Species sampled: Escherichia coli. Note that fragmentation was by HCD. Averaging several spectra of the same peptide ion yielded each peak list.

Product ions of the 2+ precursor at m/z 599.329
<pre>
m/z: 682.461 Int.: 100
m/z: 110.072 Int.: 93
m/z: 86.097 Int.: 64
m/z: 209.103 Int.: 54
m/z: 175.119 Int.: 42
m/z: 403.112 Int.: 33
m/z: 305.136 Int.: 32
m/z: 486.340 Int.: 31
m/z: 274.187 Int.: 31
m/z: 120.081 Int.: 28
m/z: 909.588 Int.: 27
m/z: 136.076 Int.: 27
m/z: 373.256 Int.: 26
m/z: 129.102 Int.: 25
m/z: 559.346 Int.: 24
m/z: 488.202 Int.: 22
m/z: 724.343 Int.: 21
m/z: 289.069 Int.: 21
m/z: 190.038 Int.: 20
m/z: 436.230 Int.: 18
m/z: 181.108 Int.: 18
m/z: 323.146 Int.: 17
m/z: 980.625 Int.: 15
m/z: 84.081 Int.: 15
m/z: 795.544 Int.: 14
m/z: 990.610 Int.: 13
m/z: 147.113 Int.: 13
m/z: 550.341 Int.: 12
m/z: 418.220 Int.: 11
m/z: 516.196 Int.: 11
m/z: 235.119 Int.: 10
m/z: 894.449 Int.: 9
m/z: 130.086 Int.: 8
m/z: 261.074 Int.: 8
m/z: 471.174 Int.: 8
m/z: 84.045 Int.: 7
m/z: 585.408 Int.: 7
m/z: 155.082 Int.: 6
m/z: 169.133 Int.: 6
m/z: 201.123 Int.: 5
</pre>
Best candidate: H(+79.97)ANLPVLVVR
Confidence in the match: 99%
Competing matches: -
Mods: phosphorylation on H1 | Molecular formula: C51H89N16O15P | Protein: Universal stress protein UP12 (uspG, P39177) | Residues: 133-142 | Order not shown by the fragments: none
Interpreted peaks: y6 = 682.461 | imm H = 110.072 | imm L/I = 86.097 | y1 = 175.119 | b3 = 403.112 | y4 = 486.340 | y2 = 274.187 | y8 = 909.588 | y3 = 373.256 | a4 = 488.202 | b2 = 289.069 | a1 = 190.038 | y9 = 980.625 | y7 = 795.544 | p-H3PO4²⁺ = 550.341 | b4 = 516.196 | a2 = 261.074 | y5 = 585.408